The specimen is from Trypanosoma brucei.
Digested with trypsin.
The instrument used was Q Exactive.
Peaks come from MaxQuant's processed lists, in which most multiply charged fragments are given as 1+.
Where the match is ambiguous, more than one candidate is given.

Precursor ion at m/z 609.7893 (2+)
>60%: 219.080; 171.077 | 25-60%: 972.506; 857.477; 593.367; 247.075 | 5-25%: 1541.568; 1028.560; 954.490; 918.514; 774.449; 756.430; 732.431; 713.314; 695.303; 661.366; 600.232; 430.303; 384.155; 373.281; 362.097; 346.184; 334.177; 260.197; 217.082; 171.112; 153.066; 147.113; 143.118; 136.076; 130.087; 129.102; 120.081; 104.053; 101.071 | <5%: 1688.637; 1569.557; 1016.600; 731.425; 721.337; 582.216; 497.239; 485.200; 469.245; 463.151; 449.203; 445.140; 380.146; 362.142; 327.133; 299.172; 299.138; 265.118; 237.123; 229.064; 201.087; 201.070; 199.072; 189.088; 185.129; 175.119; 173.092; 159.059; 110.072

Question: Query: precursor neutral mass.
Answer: The m/z less the proton mass (1.00728), all multiplied by 2, is 1217.564 Da.

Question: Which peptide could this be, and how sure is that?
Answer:
1. DMDTYYGLLK - 99%

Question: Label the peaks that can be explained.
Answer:
104.053 → M immonium
129.102 → y1-H2O
130.087 → y1-NH3
136.076 → Y immonium
143.118 → internal-GL-CO
147.113 → y1
171.112 → internal-GL
189.088 → internal-DT-CO
199.072 → internal-DT-H2O
217.082 → internal-DT
219.080 → a2
229.064 → b2-H2O
237.123 → internal-TY-CO
247.075 → b2
260.197 → y2
265.118 → internal-TY
299.138 → internal-YY-CO
327.133 → internal-YY
334.177 → internal-YGL
373.281 → y3
380.146 → internal-DTY
384.155 → internal-YYG
430.303 → y4
445.140 → b4-H2O
463.151 → b4
485.200 → internal-TYYG
497.239 → internal-YYGL
593.367 → y5
756.430 → y6
857.477 → y7
954.490 → y8-H2O
972.506 → y8

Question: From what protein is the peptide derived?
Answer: Adenylosuccinate synthetase (Tb11.02.1120, Q386E7), residues 225 to 234.

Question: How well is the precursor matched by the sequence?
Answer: The theoretical m/z is 609.7892, which gives an error of +0.2 ppm.

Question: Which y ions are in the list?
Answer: y1, y2, y3, y4, y5, y6, y7 and y8.

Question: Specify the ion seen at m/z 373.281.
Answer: mz=373.281; ion=y3; description=the last 3 residues (LLK), charge 1+